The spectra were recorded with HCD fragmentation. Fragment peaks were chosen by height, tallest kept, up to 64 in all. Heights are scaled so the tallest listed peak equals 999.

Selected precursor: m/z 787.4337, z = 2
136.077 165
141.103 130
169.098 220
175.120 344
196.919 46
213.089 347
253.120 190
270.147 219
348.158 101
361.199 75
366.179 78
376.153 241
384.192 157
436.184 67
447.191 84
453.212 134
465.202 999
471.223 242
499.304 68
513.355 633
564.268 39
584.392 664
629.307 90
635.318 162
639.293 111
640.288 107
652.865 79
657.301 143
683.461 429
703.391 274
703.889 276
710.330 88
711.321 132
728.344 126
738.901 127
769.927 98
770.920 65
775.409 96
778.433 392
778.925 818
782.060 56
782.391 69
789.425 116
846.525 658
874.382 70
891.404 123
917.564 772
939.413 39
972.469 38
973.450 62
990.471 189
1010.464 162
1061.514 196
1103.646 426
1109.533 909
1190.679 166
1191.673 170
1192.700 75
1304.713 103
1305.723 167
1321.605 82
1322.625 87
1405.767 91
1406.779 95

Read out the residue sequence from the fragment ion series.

The precursor m/z of 787.4337 at charge 2+ translates to a neutral mass of 1572.853 Da.

y series, C-terminal residue first, counted from water plus a proton (19.018):
y1 175.120: +156.102 = R
y ion 513.355: +338.235 = an open gap
y ion 584.392: +71.037 = A
y ion 683.461: +99.069 = V
y ion 846.525: +163.064 = Y
y ion 917.564: +71.039 = A
y ion 1103.646: +186.082 = W
y ion 1190.679: +87.033 = S
y ion 1304.713: +114.034 = N
y ion 1405.767: +101.054 = T
Going from the last y ion to the whole peptide (MH+): 168.09 = a mass that would fit A + P

b-ion ladder, read starting at the N-terminus, from a single proton (1.007):
b2 169.098: +168.091 = a mass that would fit A + P
b3 270.147: +101.049 = T
b4 384.192: +114.045 = N
b5 471.223: +87.031 = S
b6 657.301: +186.078 = W
b7 728.344: +71.043 = A
b8 891.404: +163.060 = Y
b9 990.471: +99.067 = V
b10 1061.514: +71.043 = A

Result: [168.091 Da]TNSWAYVA[338.235 Da]R, incomplete where a mass is shown.

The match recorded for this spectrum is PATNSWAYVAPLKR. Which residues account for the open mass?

PA weighs 168.090, for the gap of 168.091.
PLK weighs 338.232, for the gap of 338.235.
The peptide's calculated mass is 1572.841 Da.

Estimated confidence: 0.99
Annotation:
136.08  imm Y
141.10  a2
169.10  b2
175.12  y1
270.15  b3
366.18  b4-H2O
384.19  b4
453.21  b5-H2O
471.22  b5
513.36  y4
584.39  y5
629.31  a6
639.29  b6-H2O
652.87  y11++
657.30  b6
683.46  y6
703.39  y12++
703.89  y12++ 13C
710.33  b7-H2O
711.32  b7-NH3
728.34  b7
738.90  y13++
778.43  p-H2O++
778.93  p-NH3++
846.53  y7
874.38  b8-NH3
891.40  b8
917.56  y8
972.47  b9-H2O
973.45  b9-NH3
990.47  b9
1061.51  b10
1103.65  y9
1190.68  y10
1191.67  y10 13C
1304.71  y11
1405.77  y12
1406.78  y12 13C